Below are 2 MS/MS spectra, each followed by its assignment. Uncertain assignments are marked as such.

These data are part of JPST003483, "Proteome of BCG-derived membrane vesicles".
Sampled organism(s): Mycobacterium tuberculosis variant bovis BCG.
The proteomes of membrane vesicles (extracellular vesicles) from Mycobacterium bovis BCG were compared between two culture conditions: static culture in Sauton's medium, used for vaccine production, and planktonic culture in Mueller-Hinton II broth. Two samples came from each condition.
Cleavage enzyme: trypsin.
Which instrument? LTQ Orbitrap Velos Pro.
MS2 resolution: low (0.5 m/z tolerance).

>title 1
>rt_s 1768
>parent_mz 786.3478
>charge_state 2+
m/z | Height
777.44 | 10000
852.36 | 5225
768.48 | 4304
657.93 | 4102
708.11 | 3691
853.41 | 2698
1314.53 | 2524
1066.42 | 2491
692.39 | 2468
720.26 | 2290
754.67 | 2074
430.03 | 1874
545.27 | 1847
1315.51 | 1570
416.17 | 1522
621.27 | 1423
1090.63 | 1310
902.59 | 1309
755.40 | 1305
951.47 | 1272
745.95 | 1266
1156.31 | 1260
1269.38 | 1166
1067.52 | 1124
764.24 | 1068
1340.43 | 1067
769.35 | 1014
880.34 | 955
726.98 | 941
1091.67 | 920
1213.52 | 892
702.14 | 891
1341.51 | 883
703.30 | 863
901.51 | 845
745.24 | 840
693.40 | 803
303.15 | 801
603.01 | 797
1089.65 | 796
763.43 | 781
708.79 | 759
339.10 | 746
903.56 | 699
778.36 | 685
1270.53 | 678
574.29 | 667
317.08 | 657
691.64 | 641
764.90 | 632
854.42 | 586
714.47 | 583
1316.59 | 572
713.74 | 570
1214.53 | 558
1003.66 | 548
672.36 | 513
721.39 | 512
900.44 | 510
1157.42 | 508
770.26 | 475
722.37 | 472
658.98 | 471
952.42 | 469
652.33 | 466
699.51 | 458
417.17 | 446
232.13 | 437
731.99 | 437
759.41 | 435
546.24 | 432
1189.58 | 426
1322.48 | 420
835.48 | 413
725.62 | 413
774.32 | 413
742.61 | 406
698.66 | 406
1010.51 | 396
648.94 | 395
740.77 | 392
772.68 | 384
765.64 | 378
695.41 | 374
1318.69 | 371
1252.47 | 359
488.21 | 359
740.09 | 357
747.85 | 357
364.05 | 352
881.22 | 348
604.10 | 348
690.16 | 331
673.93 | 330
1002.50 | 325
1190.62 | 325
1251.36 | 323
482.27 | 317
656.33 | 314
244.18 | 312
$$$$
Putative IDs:
1. [+57.0215]-AETM[+15.9949]DVC[+57.0215]FELAGR 50%
2. AE[+57.0215]TM[+15.9949]DVC[+57.0215]FELAGR 25%
Ion assignments under the best match: parent-H2O(2+) = 777.44 | y7 = 852.36 | y11(2+) = 657.93 | y7 M+1 = 853.41 | y11 = 1314.53 | y9 = 1066.42 | y6 = 692.39 | b6 = 720.26 | y5 = 545.27 | y11 M+1 = 1315.51 | y4 = 416.17 | b5 = 621.27 | y8 = 951.47 | b9 = 1156.31 | b10 = 1269.38 | y9 M+1 = 1067.52 | b11 = 1340.43 | b7 = 880.34 | y10 = 1213.52 | b6-H2O = 702.14 | b11 M+1 = 1341.51 | y6 M+1 = 693.40 | y3 = 303.15 | b10 M+1 = 1270.53 | y10 M+1 = 1214.53 | b6 M+1 = 721.39 | b9 M+1 = 1157.42 | y8 M+1 = 952.42 | y4 M+1 = 417.17 | y2 = 232.13 | y5 M+1 = 546.24 | b11-H2O = 1322.48 | b4-H2O = 488.21 | b7 M+1 = 881.22

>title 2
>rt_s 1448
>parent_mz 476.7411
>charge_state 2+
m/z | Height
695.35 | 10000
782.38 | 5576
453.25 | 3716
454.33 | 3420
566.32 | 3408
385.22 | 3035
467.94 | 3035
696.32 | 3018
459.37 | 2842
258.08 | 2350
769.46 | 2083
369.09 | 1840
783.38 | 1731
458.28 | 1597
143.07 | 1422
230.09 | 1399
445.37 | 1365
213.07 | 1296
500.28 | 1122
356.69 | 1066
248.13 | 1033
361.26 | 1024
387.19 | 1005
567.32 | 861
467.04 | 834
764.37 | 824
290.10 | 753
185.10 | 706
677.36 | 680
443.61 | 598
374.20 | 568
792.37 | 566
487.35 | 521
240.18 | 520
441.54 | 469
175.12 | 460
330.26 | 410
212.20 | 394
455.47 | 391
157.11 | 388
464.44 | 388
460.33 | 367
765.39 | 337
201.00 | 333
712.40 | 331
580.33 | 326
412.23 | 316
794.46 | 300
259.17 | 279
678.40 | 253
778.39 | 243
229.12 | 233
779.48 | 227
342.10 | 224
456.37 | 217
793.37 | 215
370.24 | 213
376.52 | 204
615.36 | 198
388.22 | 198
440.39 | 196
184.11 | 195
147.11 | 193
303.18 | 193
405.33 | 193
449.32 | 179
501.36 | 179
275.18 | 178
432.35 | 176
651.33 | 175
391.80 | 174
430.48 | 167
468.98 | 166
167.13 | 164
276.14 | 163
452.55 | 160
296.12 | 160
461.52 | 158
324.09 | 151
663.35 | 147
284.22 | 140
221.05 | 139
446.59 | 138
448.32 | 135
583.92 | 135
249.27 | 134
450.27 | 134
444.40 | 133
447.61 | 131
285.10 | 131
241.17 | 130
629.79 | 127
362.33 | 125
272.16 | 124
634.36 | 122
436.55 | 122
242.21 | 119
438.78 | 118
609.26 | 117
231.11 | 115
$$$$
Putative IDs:
1. [+57.0215]-ISELYDR 80%
Ion assignments: y5 = 695.35 | y6 = 782.38 | y3 = 453.25 | y4 = 566.32 | parent-H2O(2+) = 467.94 | y5 M+1 = 696.32 | b2 = 258.08 | b3-H2O = 369.09 | y6 M+1 = 783.38 | a1 = 143.07 | a2 = 230.09 | b4 = 500.28 | b3 = 387.19 | y4 M+1 = 567.32 | y6-H2O = 764.37 | y2 = 290.10 | y5-H2O = 677.36 | b2-H2O = 240.18 | y1 = 175.12 | y1-H2O = 157.11 | b6 = 778.39 | b3-H2O M+1 = 370.24 | b3 M+1 = 388.22 | b4 M+1 = 501.36